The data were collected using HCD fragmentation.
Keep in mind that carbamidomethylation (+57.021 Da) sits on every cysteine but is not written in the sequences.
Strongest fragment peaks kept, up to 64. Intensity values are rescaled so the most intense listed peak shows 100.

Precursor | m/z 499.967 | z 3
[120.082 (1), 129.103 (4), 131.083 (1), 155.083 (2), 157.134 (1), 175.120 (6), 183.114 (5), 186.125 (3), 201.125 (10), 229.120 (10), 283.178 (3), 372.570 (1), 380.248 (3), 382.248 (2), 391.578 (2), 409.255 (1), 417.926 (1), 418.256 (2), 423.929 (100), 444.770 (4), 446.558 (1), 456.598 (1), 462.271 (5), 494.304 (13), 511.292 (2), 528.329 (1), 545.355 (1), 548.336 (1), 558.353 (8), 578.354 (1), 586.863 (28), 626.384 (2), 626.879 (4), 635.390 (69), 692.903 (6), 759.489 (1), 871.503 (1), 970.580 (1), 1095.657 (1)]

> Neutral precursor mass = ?
Computed: 1496.879 Da. Method: (m/z − 1.00728) × 3.

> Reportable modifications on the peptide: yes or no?
No modification to report.

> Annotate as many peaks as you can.
PG internal: 155.08
y1: 175.12
GK internal: 186.13
a2: 201.13
b2: 229.12
PGK internal: 283.18
y6++: 380.25
PGKV internal: 382.25
y10+++: 391.58
y11+++: 423.93
y7++: 444.77
y12+++: 462.27
y8++: 494.30
b5: 511.29
y4-NH3: 528.33
y4: 545.36
y9++: 558.35
y10-NH3++: 578.35
y10++: 586.86
y11-H2O++: 626.38
y11-NH3++: 626.88
y11++: 635.39
y12++: 692.90
y6: 759.49
y7-NH3: 871.50
y8-NH3: 970.58

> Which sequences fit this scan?
IDPGKVETLTIRR, very high